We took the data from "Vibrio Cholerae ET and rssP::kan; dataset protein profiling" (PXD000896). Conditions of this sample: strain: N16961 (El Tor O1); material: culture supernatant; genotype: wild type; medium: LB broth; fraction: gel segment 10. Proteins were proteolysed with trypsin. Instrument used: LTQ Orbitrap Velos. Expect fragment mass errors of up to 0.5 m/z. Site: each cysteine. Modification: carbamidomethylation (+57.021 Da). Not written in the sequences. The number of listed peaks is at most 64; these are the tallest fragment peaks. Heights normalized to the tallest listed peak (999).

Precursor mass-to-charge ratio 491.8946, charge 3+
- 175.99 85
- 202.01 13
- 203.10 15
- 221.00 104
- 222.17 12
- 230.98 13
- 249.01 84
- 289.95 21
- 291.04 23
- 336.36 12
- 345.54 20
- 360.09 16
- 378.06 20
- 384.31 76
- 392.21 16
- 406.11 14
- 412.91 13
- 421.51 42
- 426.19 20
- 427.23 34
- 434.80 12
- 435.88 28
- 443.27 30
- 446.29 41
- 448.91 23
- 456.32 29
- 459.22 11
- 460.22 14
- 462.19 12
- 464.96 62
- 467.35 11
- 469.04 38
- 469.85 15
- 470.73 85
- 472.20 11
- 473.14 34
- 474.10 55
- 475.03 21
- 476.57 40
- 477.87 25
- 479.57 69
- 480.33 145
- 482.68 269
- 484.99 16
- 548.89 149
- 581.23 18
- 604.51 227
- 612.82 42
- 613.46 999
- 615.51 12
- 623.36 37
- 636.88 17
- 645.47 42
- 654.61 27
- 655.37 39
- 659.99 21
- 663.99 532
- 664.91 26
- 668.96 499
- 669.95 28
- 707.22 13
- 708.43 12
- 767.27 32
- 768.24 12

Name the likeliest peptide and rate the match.
#1 FTESNKYYM(ox)FK (prob. 99%)

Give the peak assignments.
767.27 y5, 384.31 y5 2+, 548.89 y8 2+, 613.46 y9 2+, 663.99 y10 2+, 249.01 b2, 464.96 b4, 221.00 a2 or y3 2+, 768.24 y5 isotope

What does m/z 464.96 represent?
It is b4 at m/z 464.96: the first 4 residues (FTES), charge 1+.

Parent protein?
Lipoprotein (D6U24_07940, A0A246DMH1), residues 96 to 106 (other genes whose proteins hold it: 2).

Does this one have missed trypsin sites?
Missed sites: 1, after K6.